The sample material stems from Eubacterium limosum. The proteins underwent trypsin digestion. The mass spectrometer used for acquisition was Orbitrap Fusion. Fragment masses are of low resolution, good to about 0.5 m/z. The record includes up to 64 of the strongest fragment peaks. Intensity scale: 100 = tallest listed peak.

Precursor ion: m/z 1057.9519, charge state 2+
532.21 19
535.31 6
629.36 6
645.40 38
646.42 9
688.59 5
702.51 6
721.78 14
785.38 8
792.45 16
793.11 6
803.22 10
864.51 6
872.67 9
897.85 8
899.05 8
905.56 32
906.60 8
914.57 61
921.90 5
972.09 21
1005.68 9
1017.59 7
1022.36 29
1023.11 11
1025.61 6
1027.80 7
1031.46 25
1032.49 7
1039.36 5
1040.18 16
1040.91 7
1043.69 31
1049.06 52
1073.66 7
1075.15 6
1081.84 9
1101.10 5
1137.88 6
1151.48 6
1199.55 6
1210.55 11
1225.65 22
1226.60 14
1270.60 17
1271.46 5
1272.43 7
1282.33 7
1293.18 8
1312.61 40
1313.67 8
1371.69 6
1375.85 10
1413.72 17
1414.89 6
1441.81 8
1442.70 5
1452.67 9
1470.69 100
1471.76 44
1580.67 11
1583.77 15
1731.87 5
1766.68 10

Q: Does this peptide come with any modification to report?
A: Yes. Modification(s): carbamidomethylation on C10 and carbamidomethylation on C11.

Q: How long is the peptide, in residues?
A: It has 19 residues.

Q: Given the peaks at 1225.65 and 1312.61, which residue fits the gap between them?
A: The residue mass of serine (S) is 87.03, which matches the gap of 86.96.

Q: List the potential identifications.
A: GDDPFIGTSC[Carbamidomethyl]C[Carbamidomethyl]PSWSVMAK 0.99

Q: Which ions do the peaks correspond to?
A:
y(13) 1470.69
y(16)++ 914.57
p-H2O++ 1049.06
y(13) isotope 1471.76
y(11) 1312.61
b(6) 645.40
y(8) 905.56
y(10) 1225.65
y(17)++ 972.09
b(5) 532.21
y(12) 1413.72
y(14)++ 792.45
y(14) 1583.77
y(10) isotope 1226.60
b(11) 1210.55
b(14) 1580.67
b(16) 1766.68
y(13)-H2O 1452.67
b(6) isotope 646.42
b(8)-H2O 785.38
y(8) isotope 906.60
y(11) isotope 1313.67
b(7) 702.51
y(12) isotope 1414.89
y(5) 535.31

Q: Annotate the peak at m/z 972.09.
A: That peak, m/z 972.09, is y(17)++: the last 17 residues (DPFIGTSCCPSWSVMAK), charge 2+.

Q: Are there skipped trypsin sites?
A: No missed cleavages.

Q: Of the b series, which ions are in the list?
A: b5, b6, b7, b11, b14 and b16.

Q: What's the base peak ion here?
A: mz=1470.69; ion=y(13); description=the last 13 residues (GTSCCPSWSVMAK), charge 1+